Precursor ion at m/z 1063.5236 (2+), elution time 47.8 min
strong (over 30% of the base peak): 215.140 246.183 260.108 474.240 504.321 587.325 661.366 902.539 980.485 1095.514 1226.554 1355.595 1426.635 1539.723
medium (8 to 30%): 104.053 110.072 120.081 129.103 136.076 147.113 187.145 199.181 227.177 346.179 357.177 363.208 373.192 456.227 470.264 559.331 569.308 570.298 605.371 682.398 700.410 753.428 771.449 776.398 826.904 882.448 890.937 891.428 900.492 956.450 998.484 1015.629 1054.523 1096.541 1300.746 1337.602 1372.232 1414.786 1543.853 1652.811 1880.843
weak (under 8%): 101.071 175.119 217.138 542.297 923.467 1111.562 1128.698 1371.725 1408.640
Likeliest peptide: TLMQLLAEMDGFDSRGDVK
Certainty: 99%
Close rivals: none in contention
Mods: none; Calculated mass: 2125.0184 Da; Error: +6.7 ppm; Cleavages seen: 14 of 18; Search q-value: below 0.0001; Source protein: Proteasome-activating nucleotidase (pan, Q6LWR0); Position in protein: 271-289; Organism: Methanococcus maripaludis; Neutral mass: 2125.033 Da
Identified fragments: 101.071 = imm(Q), 104.053 = imm(M), 120.081 = imm(F), 129.103 = y1-H2O, 147.113 = y1, 187.145 = a2, 215.140 = b2, 246.183 = y2, 260.108 = internal-MQ, 346.179 = b3, 373.192 = internal-LMQ, 456.227 = b4-H2O, 474.240 = b4, 559.331 = a5, 569.308 = b5-H2O, 570.298 = b5-NH3, 587.325 = b5, 661.366 = y6, 682.398 = b6-H2O, 700.410 = b6, 771.449 = b7, 776.398 = y7, 826.904 = y15^2+, 890.937 = y16^2+, 900.492 = b8, 923.467 = y8, 956.450 = y17^2+, 980.485 = y9, 1054.523 = precursor-H2O^2+, 1095.514 = y10, 1226.554 = y11, 1355.595 = y12, 1426.635 = y13, 1539.723 = y14, 1652.811 = y15, 1880.843 = b17
Further peaks fit a co-eluting peptide: LIENLENGDLIPSLTPLFK (2+), giving 227.177 = b2, 470.264 = b4, 504.321 = y4, 605.371 = y5, 902.539 = y8, 998.484 = b9, 1015.629 = y9, 1111.562 = b10, 1543.853 = y14

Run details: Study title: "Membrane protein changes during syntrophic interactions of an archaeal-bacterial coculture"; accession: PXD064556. Species in the dataset: Nitratidesulfovibrio vulgaris str. Hildenborough and Methanococcus maripaludis S2. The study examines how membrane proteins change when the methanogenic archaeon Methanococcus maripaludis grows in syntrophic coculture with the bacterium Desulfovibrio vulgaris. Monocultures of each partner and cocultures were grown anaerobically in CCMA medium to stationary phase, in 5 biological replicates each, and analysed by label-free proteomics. Enzyme: trypsin. The peptide ions were fragmented by HCD; the mass spectrometer was Orbitrap Exploris 480.